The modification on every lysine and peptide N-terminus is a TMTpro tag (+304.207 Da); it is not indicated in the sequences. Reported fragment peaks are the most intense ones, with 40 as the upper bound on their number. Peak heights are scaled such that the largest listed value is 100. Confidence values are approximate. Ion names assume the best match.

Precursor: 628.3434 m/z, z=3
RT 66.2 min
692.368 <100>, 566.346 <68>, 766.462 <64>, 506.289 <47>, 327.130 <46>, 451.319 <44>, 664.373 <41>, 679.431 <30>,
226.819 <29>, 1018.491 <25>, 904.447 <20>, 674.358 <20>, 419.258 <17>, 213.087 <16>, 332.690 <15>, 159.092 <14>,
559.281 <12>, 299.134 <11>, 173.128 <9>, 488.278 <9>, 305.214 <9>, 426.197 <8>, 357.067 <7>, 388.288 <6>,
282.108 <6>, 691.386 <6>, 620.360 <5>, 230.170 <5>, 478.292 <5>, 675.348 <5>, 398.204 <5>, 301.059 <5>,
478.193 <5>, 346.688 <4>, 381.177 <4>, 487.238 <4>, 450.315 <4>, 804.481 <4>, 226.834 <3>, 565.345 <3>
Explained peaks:
* 451.319 = y_1 +K
* 566.346 = y_2 +D
* 679.431 = y_3 +L
* 766.462 = y_4 +S
* 419.258 = b_1 +N
* 506.289 = b_2 +S
* 692.368 = b_3 +W
* 904.447 = b_5 +PD
* 1018.491 = b_6 +N
* 488.278 = b_2-18
* 674.358 = b_3-18
* 675.348 = b_3-17
* 478.292 = a_2
* 664.373 = a_3
* 213.087 = int(PD)
* 327.130 = int(PDN)
* 426.197 = int(PDNV)
* 159.092 = immonium W
* 305.214 = whole tag
Candidates, best first:
1. NSWPDNVSLDK 0.99
Precursor error: +0.1 ppm; Explained intensity: 79%; Cleavages seen: 9 of 10; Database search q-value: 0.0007

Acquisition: Digestion was done with trypsin. The experiment used Orbitrap Fusion Lumos as its mass spectrometer.